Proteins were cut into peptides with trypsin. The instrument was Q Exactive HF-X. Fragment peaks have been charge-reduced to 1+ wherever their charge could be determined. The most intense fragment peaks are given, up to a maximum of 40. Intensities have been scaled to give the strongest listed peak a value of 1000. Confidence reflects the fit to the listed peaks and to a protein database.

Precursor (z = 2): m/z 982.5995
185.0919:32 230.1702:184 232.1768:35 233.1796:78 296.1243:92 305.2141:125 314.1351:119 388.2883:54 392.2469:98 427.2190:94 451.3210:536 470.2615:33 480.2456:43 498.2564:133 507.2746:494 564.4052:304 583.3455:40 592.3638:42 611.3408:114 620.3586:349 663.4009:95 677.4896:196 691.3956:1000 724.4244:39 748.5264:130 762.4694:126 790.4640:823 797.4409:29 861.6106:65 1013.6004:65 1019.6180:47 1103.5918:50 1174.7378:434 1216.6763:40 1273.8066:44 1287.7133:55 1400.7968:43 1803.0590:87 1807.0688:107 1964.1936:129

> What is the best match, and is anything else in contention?
[TMTpro]-SDLAVPSELALLK[TMTpro]
Certainty: 0.99
Other contenders: none

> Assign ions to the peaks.
int. PS at 185.0919, int. PSE-H2O at 296.1243, tag ion at 305.2141, int. PSE at 314.1351, b1 at 392.2469, int. PSEL at 427.2190, y1 at 451.3210, int. PSELA at 498.2564, b2 at 507.2746, y2 at 564.4052, a3 at 592.3638, int. PSELAL at 611.3408, b3 at 620.3586, a4 at 663.4009, y3 at 677.4896, b4 at 691.3956, y4 at 748.5264, a5 at 762.4694, b5 at 790.4640, y5 at 861.6106, b8 at 1103.5918, y8 at 1174.7378, b9 at 1216.6763, y9 at 1273.8066, b10 at 1287.7133, b11 at 1400.7968, precursor at 1964.1936

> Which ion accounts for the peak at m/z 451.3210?
Assignment for m/z 451.3210: y1, i.e. the last residue (K), charge 1+.

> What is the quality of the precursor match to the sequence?
The calculated m/z comes out at 982.5998, for an error of -0.3 ppm.

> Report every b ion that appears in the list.
b1, b2, b3, b4, b5, b8, b9, b10 and b11.

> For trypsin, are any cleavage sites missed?
The peptide contains none.